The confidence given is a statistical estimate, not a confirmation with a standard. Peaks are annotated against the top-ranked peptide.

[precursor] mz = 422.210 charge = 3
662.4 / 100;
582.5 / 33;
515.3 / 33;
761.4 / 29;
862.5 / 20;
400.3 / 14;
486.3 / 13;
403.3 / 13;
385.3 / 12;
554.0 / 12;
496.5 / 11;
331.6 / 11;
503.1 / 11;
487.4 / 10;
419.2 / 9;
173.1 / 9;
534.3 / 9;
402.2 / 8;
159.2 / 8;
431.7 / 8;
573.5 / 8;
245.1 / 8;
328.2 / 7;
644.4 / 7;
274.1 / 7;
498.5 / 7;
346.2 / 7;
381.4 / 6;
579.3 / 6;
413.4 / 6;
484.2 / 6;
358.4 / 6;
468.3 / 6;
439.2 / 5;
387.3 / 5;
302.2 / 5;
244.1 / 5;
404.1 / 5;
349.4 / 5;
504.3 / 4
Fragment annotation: b2 at 159.2, b3 at 274.1, b6++ at 302.2, y5++ or y8+++ at 331.6, y6++ at 381.4, b4-H2O at 385.3, y3 at 400.3, b4 at 403.3, b4 isotope at 404.1, y7++ at 431.7, b5-H2O at 486.3, y8++ at 496.5, y4 at 515.3, y9++ at 554.0, y10-H2O++ at 573.5, y10++ at 582.5, y5-H2O at 644.4, y5 at 662.4, y6 at 761.4, y7 at 862.5
Plausible peptides: {"TGDETVFDRPK": "very strong, 99%"}
Molecular formula: C54H85N15O20 | Bonds covered: 8 of 10 | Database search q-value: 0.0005 | Protein: Musculoskeletal embryonic nuclear protein 1 (LOC110080623, A0ABM5FKC3) | Location: 377-387 | Species: Pogona vitticeps | Order not fixed by the main ion series: R9-K11

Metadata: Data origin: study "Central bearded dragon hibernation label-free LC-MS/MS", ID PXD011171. The biological material was derived from Pogona vitticeps. The study profiles transcriptome and proteome changes across the hibernation season in a reptile, the central bearded dragon. Brain, heart and skeletal muscle were taken from three male animals per time point; proteomics compared late hibernation with 2 months post-arousal using label-free quantification. Digestion: trypsin. Instrument: Orbitrap Fusion Lumos. Fragment masses are of low resolution, good to about 0.5 m/z.